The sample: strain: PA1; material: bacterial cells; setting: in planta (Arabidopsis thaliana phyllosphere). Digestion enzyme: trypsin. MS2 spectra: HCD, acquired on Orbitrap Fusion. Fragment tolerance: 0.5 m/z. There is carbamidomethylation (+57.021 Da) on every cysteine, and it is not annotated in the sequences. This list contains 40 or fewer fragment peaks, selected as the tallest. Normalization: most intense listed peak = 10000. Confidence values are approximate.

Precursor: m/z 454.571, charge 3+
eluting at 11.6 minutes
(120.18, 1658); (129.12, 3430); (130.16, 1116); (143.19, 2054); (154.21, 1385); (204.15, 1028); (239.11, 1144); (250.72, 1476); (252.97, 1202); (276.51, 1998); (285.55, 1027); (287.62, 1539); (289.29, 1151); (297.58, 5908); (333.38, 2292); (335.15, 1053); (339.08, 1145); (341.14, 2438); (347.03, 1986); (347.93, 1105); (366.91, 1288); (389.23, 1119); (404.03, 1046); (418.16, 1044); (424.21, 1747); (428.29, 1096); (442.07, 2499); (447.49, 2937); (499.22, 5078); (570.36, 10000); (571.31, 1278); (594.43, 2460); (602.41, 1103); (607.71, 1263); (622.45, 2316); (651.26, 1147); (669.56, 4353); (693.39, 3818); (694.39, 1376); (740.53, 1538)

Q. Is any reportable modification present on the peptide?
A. Modifications to report: none.

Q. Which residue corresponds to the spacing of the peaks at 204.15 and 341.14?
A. Spacing 136.99 -> histidine (H), residue mass 137.06.

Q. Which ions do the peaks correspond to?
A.
mz,ion
570.36,y6
499.22,y5
669.56,y7
693.39,b6
129.12,y1-H2O
341.14,y3
622.45,b5
120.18,immonium F
740.53,y8
694.39,b6 M+1
571.31,y6 M+1
335.15,y7++ or a3
204.15,y2

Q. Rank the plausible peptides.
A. FKSCVAVAGTHGK
Match probability: 99%
Close rivals: none close

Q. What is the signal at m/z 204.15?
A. The peak at m/z 204.15 is y2: the last 2 residues (GK), charge 1+.

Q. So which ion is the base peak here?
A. m/z 570.36 is y6: the last 6 residues (AGTHGK), charge 1+.

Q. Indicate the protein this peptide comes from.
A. UDP-N-acetylmuramate--L-alanine ligase (murC, A9VWV4), residues 106 to 118.